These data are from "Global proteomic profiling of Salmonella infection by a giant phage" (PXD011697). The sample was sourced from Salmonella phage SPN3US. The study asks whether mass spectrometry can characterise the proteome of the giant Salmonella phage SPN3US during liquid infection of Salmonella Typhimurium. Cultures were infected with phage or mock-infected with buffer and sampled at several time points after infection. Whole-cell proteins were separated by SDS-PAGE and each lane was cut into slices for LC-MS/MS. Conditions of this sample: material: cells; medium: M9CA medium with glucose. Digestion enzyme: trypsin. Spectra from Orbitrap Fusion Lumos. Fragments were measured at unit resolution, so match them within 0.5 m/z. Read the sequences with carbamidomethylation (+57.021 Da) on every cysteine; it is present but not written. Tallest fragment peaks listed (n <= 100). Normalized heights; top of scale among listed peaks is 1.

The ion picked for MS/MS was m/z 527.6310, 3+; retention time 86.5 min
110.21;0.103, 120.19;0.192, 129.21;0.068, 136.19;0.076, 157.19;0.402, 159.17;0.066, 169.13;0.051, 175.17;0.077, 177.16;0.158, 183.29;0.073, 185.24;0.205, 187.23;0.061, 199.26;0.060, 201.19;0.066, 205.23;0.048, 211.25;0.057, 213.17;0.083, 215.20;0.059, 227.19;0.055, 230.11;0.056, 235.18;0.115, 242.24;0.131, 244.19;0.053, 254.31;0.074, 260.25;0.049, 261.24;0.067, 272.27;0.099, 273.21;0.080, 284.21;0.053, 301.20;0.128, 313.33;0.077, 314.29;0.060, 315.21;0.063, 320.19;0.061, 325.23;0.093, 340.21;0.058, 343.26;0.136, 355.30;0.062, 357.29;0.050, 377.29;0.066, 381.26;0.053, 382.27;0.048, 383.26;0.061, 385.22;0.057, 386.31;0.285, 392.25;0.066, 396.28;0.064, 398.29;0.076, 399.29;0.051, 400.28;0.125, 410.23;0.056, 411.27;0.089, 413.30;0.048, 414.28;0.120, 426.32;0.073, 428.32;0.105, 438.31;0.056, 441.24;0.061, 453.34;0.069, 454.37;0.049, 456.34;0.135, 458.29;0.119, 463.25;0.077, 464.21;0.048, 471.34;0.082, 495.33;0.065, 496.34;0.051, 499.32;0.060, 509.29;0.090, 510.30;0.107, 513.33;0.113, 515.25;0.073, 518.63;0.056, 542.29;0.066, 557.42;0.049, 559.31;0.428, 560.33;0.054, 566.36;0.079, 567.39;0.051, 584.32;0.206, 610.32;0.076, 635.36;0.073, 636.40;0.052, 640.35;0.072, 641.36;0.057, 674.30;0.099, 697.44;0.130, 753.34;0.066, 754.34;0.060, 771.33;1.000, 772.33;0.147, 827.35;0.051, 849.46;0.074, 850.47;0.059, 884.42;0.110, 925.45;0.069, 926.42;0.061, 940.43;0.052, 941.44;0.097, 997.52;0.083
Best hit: AISALQILPDTPWR, 0.99
Error: -0.7 ppm
Share of listed intensity explained: 46%
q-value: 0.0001
Measured neutral mass: 1579.871 Da
Order taken from the database: A1-I2, P12-W13
Fragment annotation:
mz,ion
157.19,a2
159.17,W immonium
175.17,y1
185.24,b2
244.19,a3
272.27,b3
325.23,b4-H2O
343.26,b4
386.31,y6^2
428.32,a5
438.31,b5-H2O
441.24,y3-NH3
456.34,b5
458.29,y3
499.32,y8^2
542.29,y4-NH3
559.31,y4
560.33,y4 M+1
566.36,b6-H2O
584.32,b6
674.30,y5
697.44,b7
753.34,y6-H2O
771.33,y6
772.33,y6 M+1
884.42,y7
997.52,y8